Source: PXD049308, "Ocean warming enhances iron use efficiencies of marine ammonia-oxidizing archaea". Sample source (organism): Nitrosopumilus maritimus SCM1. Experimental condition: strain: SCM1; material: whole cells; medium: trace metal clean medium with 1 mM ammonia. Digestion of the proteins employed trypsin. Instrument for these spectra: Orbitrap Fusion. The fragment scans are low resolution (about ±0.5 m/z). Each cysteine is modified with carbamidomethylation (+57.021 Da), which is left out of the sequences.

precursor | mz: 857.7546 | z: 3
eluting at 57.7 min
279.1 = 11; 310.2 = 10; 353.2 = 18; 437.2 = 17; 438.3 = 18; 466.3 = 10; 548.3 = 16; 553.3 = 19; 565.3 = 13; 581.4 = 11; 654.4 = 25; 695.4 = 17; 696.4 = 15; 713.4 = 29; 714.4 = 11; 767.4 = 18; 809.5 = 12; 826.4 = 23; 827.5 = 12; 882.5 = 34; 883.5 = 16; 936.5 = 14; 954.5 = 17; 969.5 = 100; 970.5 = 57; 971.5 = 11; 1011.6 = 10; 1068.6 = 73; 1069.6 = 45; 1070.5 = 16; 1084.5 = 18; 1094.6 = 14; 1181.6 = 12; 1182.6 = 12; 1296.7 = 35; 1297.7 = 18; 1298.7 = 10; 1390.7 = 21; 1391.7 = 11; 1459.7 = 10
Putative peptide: QQILDDIQGTYDIVSDLTDQYK
Estimated probability: 99%
Formula: C112H175N27O42
Monoisotopic mass: 2570.2388 Da
Mass error: +1.2 ppm
Matched intensity: 84%
Cleavages seen: 15 of 21
Source protein: Multifunctional fusion protein (rpo1C, A9A460)
Position in protein: 656-677
Species: Nitrosopumilus maritimus
Order not fixed by the main ion series: Q1-D6, Y21-K22
Peaks accounted for:
310.2,y2
438.3,y3
553.3,y4
654.4,y5
767.4,y6
882.5,y7
969.5,y8
1068.6,y9
1181.6,y10
1296.7,y11
1459.7,y12
713.4,b6
826.4,b7
954.5,b8
1011.6,b9
1390.7,b12
353.2,b3-NH3
466.3,b4-NH3
581.4,b5-NH3
695.4,b6-H2O
936.5,b8-H2O
1094.6,b10-H2O
809.5,y14(2+) or b7-NH3
714.4,b6+i
827.5,b7+i
883.5,y7+i
970.5,y8+i
1069.6,y9+i
1297.7,y11+i
1391.7,b12+i